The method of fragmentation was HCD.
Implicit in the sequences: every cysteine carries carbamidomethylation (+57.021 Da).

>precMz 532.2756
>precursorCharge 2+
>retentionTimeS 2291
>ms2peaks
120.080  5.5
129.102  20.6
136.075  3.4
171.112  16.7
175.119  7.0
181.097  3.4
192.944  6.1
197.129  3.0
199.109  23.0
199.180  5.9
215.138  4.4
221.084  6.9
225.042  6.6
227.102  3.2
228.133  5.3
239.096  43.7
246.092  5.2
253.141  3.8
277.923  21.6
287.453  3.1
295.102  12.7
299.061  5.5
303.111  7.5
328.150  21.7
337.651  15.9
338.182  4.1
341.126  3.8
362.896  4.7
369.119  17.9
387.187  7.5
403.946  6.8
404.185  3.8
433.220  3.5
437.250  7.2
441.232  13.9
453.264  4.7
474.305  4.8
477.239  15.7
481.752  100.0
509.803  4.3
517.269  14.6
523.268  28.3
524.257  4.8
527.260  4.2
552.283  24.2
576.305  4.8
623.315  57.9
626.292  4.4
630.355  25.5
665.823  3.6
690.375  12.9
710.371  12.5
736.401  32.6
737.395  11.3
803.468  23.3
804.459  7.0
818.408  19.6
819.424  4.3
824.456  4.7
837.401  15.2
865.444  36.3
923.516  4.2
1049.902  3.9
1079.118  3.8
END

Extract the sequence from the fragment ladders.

A neutral mass of 1062.537 Da follows from the precursor at m/z 532.2756 with charge 2+.

y series | from C-terminus | start H2O + H+ (19.018):
y1 175.119: +156.101 = R
y2 338.182: +163.063 = Y
y3 437.250: +99.068 = V
y4 552.283: +115.033 = D
y5 623.315: +71.032 = A
y6 736.401: +113.086 = L/I
y7 865.444: +129.043 = E
From the final y ion to the whole peptide (MH+): 198.10 = possibly P + T (order not shown)

The b ions, taken from the N-terminus, build up from a proton (1.007):
b2 199.109: +198.102 = possibly P + T (order not shown)
b3 328.150: +129.041 = E
b4 441.232: +113.082 = L/I

Reading, N- to C-terminus: [198.102]ELADVYR (unresolved stretches are given as masses). L = Leu or Ile.

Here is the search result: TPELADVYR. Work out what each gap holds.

TP accounts for the 198.102 gap (calc. 198.100).
Peptide mass: 1062.535 Da (calculated).

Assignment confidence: 99%
Fragment annotation:
136.075	imm(Y)
171.112	a2
175.119	y1
181.097	b2-H2O
199.109	b2
227.102	internal PE
328.150	b3
338.182	y2
433.220	y7++
437.250	y3
441.232	b4
481.752	y8++
523.268	prec-H2O++
552.283	y4
623.315	y5
736.401	y6
865.444	y7